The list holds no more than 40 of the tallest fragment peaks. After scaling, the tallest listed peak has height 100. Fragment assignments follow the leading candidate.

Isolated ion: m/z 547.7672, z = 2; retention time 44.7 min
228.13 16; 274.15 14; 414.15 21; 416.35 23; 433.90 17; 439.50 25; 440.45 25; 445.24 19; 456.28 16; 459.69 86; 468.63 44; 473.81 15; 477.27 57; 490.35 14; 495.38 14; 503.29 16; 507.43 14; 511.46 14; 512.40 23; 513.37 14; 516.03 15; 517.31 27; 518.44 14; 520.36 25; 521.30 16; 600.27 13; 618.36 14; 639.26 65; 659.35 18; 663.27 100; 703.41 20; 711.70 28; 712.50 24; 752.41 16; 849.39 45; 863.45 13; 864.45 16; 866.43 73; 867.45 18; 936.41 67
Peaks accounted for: y5 = 477.27, y6 = 663.27, y7 = 849.39, y8 = 936.41, y8++ = 468.63, b5 = 618.36, b4-H2O = 414.15, b5-H2O = 600.27, y2-H2O or b3-H2O = 228.13
Peptide call: SASWWGSSVK (prob. 0.85)
Modified residues: none; Chemical formula: C50H71N13O15; Mass error: +0.5 ppm; Backbone bonds with an ion: 4 of 9; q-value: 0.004; Observed mass: 1093.520 Da; Cleavage: one end was not made by the enzyme

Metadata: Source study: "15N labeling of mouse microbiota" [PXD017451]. The study follows the in vivo turnover of gut microbiota proteins in mice by feeding a 15N-labelled diet and collecting stool over 10 time points. Heavy-labelled samples were mixed 1:1 with an unlabelled day 0 reference and analysed by metaproteomics with protein stable isotope probing. Stool protein extracted with SDS/urea buffer; day 0 light sample spiked 1:1 into each 15N-labelled sample; in-solution trypsin digestion; LC-MS/MS on LTQ Orbitrap Elite. The sample: organism: Mus musculus gut microbiota; material: stool; treatment: 15N-labelled diet; mixture: labelled sample plus unlabelled day 0 reference. The enzyme used for digestion was trypsin. Acquisition: CID on LTQ Orbitrap Elite. Fragment m/z values are accurate only to about 0.5.